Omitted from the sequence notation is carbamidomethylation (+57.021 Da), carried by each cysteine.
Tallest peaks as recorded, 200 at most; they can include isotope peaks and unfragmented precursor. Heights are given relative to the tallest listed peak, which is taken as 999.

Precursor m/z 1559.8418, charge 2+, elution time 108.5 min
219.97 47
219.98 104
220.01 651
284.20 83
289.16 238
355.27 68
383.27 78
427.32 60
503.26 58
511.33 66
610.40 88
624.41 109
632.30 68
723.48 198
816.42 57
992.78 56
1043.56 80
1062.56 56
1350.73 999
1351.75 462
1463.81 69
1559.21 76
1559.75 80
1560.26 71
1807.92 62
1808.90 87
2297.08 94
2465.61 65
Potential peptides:
1. IVAVIGAVVDVQFDDNLPPILNALEVDNR 0.90
Formula: C140H228N36O44; Calculated mass: 3117.6710 Da; Bonds covered: 12 of 28
Peak assignments: b3 (284.20) | y2 (289.16) | b4 (383.27) | y4 (503.26) | b7 (624.41) | y5 (632.30) | b8 (723.48) | y7 (816.42) | y9 (1043.56) | y12 (1350.73) | y12 M+1 (1351.75) | y13 (1463.81) | y16 (1807.92)

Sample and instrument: The material is from Drosophila melanogaster. The sample: material: flight muscle. Digestion protease: trypsin. The mass spectrometer used was Q Exactive HF, with HCD as the fragmentation method.